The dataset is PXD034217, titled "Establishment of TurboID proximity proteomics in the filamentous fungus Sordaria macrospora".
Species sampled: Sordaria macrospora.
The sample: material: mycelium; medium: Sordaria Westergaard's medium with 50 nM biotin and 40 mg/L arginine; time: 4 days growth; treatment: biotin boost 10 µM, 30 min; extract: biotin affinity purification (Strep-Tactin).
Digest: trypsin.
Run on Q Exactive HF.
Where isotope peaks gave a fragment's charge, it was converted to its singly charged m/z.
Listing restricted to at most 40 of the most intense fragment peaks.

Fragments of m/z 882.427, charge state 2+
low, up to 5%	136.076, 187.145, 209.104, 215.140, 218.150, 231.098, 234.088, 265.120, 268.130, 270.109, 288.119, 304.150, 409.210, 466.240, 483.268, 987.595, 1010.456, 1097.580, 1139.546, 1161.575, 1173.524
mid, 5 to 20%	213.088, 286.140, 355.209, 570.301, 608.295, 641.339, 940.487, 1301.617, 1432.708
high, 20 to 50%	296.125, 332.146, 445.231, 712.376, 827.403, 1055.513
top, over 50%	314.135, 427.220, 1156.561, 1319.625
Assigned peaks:
y2 +AK 218.15
y3 +H 355.21
y4 +Q 483.27
y5 +S 570.30
y6 +A 641.34
y7 +A 712.38
y8 +D 827.40
y9 +I 940.49
y10 +D 1055.51
y11 +T 1156.56
y12 +Y 1319.63
y13 +L 1432.71
b2 +(+27.99)-TT 231.10
b3 +T 332.15
b4 +L 445.23
b5 +Y 608.30
y4-NH3 466.24
y12-H2O 1301.62
b2-H2O 213.09
b3-H2O 314.14
b4-H2O 427.22
a3 304.15
internal-TL-CO 187.15
internal-HA 209.10
internal-TL 215.14
internal-YT 265.12
imm(Y) 136.08
Sequences that fit:
  (+27.99)-TTTLYTDIDAASQHAK (confidence 85%)
  something else (confidence 15%)
Modified residues: formylation on the N-terminus
Calculated monoisotopic mass: 1762.8374 Da
Intensity explained: 87%
Backbone bonds with an ion: 13 of 15
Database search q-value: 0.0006
Measured neutral mass: 1762.839 Da